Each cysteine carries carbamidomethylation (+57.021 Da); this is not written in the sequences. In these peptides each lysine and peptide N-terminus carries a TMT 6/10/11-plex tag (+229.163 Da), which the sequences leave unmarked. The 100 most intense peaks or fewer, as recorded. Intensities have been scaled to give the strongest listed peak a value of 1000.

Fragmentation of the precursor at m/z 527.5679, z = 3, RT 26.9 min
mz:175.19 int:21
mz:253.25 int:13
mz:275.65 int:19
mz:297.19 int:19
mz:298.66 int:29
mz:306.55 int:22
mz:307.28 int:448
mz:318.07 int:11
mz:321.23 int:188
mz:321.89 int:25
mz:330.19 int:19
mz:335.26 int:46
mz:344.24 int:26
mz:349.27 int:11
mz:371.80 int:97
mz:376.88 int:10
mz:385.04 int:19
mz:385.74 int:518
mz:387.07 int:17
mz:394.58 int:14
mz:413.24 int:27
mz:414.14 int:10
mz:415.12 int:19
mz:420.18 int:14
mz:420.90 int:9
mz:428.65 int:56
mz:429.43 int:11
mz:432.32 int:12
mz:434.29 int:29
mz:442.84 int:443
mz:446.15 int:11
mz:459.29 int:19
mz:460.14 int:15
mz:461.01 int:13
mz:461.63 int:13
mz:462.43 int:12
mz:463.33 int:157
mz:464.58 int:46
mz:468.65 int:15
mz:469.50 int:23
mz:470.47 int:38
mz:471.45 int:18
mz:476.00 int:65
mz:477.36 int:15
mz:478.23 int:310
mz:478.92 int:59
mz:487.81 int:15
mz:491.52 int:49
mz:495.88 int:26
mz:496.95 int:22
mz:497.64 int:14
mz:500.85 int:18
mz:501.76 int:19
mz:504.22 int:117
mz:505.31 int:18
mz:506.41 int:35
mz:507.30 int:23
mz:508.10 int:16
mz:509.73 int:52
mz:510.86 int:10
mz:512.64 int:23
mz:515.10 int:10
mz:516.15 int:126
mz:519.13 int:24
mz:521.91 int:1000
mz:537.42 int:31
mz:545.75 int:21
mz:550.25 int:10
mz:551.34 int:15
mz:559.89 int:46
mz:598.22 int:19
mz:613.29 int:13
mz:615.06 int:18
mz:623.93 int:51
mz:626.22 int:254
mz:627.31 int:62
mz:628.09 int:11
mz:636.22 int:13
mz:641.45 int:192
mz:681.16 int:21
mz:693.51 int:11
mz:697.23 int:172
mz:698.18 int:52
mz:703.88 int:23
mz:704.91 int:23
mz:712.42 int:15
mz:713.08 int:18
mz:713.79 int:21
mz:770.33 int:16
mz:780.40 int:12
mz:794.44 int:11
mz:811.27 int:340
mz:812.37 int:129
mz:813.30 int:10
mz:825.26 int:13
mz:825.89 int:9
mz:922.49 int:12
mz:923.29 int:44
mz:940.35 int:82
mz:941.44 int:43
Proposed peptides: {"NCHENAYQCR": "very strong, 99%"}
Modifications: only the fixed ones
Chemical formula: C60[13C]4H98N21[15N]O21S2
Precursor error: -0.3 ppm
Matched intensity: 67%
Bonds covered: 9 of 9
From protein: Auxin transport protein BIG (PAPYR_8637, A0ABQ8UET3)
Taxon: Paratrimastix pyriformis
Precursor neutral mass: 1579.682 Da
Marked peaks: 175.19 [y1] | 321.23 [b3++] | 335.26 [y2] | 344.24 [b1] | 385.74 [b4++] | 442.84 [b5++] | 463.33 [y3] | 478.23 [b6++] | 504.22 [b2] | 505.31 [b2 isotope] | 521.91 [precursor-H2O+++] | 559.89 [b7++] | 623.93 [b8++] | 626.22 [y4] | 627.31 [y4 isotope] | 641.45 [b3] | 697.23 [y5] | 698.18 [y5 isotope] | 703.88 [b9++] | 811.27 [y6] | 812.37 [y6 isotope] | 923.29 [y7-NH3] | 940.35 [y7] | 941.44 [y7 isotope]

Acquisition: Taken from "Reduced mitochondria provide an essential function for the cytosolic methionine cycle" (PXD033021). Source species: Paratrimastix pyriformis. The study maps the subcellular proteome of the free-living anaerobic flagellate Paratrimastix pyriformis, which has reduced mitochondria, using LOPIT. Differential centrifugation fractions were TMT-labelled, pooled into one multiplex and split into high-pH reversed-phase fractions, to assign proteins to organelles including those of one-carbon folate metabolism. Recorded for this sample: material: cells; tmt channels: differential centrifugation subcellular fractions (LOPIT). The proteins had been digested by trypsin. Instrument and fragmentation method: Orbitrap Fusion, CID. Fragments were measured at unit resolution, so match them within 0.5 m/z.